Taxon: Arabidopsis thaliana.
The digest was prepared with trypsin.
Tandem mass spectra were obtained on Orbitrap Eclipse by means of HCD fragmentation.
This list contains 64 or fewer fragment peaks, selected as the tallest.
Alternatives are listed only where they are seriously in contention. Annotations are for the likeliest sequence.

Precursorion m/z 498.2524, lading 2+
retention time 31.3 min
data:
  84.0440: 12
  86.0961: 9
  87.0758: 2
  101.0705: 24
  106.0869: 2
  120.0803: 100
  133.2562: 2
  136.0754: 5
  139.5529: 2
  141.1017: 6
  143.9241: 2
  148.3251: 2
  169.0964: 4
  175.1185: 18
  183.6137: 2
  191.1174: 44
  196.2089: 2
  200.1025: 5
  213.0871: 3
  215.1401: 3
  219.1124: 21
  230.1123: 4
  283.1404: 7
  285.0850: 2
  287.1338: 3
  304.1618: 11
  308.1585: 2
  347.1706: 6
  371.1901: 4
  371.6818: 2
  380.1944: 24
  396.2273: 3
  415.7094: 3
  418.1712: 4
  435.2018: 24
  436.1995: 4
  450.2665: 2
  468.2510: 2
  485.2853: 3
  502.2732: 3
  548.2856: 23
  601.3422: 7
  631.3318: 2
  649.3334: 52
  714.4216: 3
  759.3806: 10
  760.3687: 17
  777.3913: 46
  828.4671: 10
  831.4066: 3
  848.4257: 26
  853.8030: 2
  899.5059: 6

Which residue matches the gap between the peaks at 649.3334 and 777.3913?
The spacing of 128.0579 matches glutamine (Q), whose residue mass is 128.0586.

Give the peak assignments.
y1 +R 175.1185; y2 +E 304.1618; y3 +M 435.2018; y4 +L 548.2856; y5 +T 649.3334; y6 +Q 777.3913; y7 +A 848.4257; b2 +FA 219.1124; b3 +Q 347.1706; y2-17 287.1338; y3-17 418.1712; y6-18 759.3806; y6-17 760.3687; y6-18^2 380.1944; y7-17 831.4066; y7-18^2 415.7094; a2 191.1174; internal AQ 200.1025; internal TL 215.1401; internal QT 230.1123; imm. E-18 84.0440; imm. L/I 86.0961; imm. Q 101.0705; imm. F 120.0803

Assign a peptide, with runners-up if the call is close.
FAQTLMER
Conf.: 0.99